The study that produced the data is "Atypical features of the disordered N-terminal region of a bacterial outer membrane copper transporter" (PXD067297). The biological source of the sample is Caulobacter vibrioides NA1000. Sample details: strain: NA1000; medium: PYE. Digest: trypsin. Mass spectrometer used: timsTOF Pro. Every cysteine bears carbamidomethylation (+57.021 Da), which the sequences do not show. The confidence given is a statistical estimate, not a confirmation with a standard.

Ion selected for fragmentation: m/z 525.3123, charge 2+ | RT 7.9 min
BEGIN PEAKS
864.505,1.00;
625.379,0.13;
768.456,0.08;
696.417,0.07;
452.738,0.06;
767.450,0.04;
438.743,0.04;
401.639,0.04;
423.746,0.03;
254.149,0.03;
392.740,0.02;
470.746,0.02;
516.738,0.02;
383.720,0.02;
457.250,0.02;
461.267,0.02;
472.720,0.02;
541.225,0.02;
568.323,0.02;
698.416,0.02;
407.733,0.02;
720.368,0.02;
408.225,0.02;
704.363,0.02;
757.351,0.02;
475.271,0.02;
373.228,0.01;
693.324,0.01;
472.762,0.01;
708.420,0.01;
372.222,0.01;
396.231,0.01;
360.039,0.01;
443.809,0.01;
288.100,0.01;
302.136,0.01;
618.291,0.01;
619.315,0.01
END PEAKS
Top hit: GKPAAPRPGAK
Conf.: almost certain
Modified residues: none
Explained intensity: 66%
Bonds covered: 5 of 10
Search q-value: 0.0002
Protein's organism: Caulobacter vibrioides
Neutral mass: 1048.610 Da
Residues whose order the peaks leave open: G1-K2, P6-R7, P8-K11
Peak annotations: 864.505 y9; 625.379 y6; 696.417 y7; 767.450 y8; 407.733 b9-H2O^2; 408.225 b5-NH3; 372.222 y4